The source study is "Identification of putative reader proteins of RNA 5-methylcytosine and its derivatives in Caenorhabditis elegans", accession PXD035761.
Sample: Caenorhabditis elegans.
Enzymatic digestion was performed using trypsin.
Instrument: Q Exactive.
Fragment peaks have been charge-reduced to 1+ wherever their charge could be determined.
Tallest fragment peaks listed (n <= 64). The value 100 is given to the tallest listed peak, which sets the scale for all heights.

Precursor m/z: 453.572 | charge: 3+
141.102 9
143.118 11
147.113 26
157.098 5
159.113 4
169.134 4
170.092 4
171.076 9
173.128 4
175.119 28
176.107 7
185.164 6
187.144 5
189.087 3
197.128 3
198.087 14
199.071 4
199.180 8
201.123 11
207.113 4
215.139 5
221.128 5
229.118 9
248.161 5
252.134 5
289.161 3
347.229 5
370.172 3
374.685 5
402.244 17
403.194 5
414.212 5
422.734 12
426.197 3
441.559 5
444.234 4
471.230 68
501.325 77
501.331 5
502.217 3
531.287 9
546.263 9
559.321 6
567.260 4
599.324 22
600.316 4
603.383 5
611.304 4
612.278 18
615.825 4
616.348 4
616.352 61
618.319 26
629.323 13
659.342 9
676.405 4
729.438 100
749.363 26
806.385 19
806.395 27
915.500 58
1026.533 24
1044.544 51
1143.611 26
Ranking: {"LNSEREEVLNR": "fair"}
Precursor neutral mass: 1357.694 Da
Peak annotations: 175.119: y1 | 289.161: y2 | 402.244: y3 | 426.197: b4-H2O | 600.316: b5 | 915.500: y7 | 1026.533: y8-H2O | 1044.544: y8